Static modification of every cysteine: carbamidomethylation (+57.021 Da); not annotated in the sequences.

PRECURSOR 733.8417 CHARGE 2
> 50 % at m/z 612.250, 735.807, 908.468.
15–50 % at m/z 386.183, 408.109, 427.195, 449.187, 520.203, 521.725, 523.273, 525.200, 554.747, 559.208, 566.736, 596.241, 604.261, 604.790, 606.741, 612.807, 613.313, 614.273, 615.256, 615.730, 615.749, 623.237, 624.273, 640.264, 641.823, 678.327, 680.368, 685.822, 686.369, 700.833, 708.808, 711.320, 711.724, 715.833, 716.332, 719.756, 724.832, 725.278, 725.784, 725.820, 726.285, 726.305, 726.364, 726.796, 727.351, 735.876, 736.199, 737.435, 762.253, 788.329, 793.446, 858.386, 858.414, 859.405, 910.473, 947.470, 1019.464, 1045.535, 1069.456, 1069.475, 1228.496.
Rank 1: EEYHDLYTLQR, 0.65; alternatively anything else, 0.35
Fragment ions: y(7) (908.468), y(8)++ (523.273), precursor-H2O++ (724.832), y(6) (793.446), y(8) (1045.535), y(5) (680.368), b(4) (559.208), y(9)++ (604.790)

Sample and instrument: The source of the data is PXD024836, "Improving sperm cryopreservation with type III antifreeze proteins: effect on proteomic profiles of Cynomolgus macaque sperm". Sample conditions: organism: Macaca fascicularis; material: sperm. Digestion enzyme: trypsin. Acquisition instrument: timsTOF Pro.